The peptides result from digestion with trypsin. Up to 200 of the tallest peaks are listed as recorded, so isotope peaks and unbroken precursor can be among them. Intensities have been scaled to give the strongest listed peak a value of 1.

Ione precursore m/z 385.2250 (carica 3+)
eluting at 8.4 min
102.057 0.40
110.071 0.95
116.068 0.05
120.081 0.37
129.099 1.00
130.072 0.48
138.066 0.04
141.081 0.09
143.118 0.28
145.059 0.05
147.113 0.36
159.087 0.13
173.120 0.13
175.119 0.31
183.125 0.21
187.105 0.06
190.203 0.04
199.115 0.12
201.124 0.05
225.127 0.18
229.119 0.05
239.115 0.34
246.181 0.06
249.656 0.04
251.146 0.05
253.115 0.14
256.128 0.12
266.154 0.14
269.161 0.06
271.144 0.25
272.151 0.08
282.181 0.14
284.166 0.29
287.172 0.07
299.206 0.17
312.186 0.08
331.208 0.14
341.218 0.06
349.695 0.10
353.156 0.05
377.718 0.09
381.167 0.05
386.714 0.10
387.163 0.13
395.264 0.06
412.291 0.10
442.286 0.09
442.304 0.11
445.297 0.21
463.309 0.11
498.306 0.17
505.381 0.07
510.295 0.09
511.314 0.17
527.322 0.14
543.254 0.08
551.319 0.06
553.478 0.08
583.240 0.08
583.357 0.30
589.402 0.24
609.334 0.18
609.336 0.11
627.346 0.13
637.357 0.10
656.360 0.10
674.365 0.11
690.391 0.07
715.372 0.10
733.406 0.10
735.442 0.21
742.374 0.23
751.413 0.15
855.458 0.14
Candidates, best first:
1. KAVLDELTHK - 0.99
Explained intensity: 24% | Cleavages seen: 5 of 9 | Observed mass: 1152.653 Da | Order not shown by the fragments: K1-V3, L7-H9
Fragment matches:
  110.071 immonium H
  147.113 y1
  249.656 y4^2
  282.181 b3-NH3
  299.206 b3
  395.264 b4-NH3
  412.291 b4
  498.306 y4
  510.295 b5-NH3
  527.322 b5
  609.336 y5-H2O
  627.346 y5
  656.360 b6
  742.374 y6
  855.458 y7